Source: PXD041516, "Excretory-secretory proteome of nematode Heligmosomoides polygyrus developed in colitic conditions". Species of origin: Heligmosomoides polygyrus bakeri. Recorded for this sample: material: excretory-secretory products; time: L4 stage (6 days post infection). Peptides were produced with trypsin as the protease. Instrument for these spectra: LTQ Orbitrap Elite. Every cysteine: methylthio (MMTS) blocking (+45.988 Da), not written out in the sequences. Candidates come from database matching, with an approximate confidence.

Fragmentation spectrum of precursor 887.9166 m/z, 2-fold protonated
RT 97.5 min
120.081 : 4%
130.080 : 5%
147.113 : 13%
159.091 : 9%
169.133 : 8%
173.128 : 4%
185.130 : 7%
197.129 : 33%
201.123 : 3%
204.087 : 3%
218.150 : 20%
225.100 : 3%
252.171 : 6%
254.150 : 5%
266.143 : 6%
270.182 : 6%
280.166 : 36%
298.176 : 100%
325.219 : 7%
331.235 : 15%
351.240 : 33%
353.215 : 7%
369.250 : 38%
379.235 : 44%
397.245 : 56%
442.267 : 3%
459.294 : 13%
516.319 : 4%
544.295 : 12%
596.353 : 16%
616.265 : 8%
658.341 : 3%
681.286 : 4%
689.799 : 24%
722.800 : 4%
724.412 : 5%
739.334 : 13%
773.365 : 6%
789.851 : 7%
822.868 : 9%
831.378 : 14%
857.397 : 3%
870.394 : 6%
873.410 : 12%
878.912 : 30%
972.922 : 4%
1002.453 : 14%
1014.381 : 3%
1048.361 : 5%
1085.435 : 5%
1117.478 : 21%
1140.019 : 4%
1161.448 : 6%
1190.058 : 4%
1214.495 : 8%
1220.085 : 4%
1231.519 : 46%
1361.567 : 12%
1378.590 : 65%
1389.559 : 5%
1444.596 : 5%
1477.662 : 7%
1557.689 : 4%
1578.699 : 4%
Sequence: [Delta:H(2)C(2)]-LGTVFNDECQHQLAK
Match confidence: moderate
Could also be: -
Labelled peaks: y1 +K = 147.113 | y2 +A = 218.150 | y3 +L = 331.235 | y4 +Q = 459.294 | y5 +H = 596.353 | y6 +Q = 724.412 | y7 +C = 873.410 | y8 +E = 1002.453 | y9 +D = 1117.478 | y10 +N = 1231.519 | y10 2+ = 616.265 | y11 +F = 1378.590 | y11 2+ = 689.799 | y12 +V = 1477.662 | y12 2+ = 739.334 | y13 +T = 1578.699 | y13 2+ = 789.851 | b2 +[Delta:H(2)C(2)]-LG = 197.129 | b3 +T = 298.176 | b4 +V = 397.245 | b12 = 1444.596 | b12 2+ = 722.800 | b13 +L = 1557.689 | y2-NH3 = 201.123 | y4-NH3 = 442.267 | y10-NH3 = 1214.495 | y11-NH3 = 1361.567 | y11-NH3 2+ = 681.286 | b3-H2O = 280.166 | b4-H2O = 379.235 | a2 = 169.133 | a3 = 270.182 | a4 = 369.250 | p-H2O 2+ = 878.912 | int(LA) = 185.130 | immonium F = 120.081